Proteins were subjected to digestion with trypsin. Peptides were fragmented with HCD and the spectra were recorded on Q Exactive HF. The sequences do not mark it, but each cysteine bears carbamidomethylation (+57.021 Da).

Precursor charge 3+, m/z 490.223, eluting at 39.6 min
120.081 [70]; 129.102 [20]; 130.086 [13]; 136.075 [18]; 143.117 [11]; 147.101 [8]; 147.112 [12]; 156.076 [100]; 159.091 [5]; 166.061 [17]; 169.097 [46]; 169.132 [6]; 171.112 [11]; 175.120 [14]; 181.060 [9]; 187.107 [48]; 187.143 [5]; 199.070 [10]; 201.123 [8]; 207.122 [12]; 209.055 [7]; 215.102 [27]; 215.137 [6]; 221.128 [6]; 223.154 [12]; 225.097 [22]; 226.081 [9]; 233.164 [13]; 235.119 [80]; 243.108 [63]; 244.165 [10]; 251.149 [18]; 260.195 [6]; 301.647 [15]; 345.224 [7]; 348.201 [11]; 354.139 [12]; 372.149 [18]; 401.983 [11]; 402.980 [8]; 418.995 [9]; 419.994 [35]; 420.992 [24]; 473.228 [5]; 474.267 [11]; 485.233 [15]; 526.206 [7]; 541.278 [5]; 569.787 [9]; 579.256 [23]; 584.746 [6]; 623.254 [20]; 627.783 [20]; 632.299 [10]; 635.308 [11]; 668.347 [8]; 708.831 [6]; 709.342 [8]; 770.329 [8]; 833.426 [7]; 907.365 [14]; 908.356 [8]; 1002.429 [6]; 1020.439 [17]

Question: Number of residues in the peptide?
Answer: Residue count: 12.

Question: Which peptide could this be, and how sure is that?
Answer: VDPHLCDFLESH (0.99)

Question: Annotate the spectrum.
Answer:
m/z 156.076: y1
m/z 235.119: int PH
m/z 120.081: Imm-F
m/z 243.108: y2
m/z 187.107: a2
m/z 215.102: b2
m/z 579.256: y9^2+
m/z 225.097: y2-18
m/z 627.783: y10^2+
m/z 623.254: int PHLCD
m/z 251.149: int HL
m/z 372.149: y3
m/z 1020.439: y8
m/z 485.233: y4
m/z 907.365: y7
m/z 354.139: y3-18
m/z 223.154: int HL-28
m/z 207.122: int PH-28
m/z 348.201: int PHL
m/z 632.299: y5
m/z 770.329: int PHLCDF
m/z 526.206: int HLCD
m/z 1002.429: y8-18

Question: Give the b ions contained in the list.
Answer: b2.

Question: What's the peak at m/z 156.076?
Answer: The ion at m/z 156.076 is y1, corresponding to the last residue (H), charge 1+.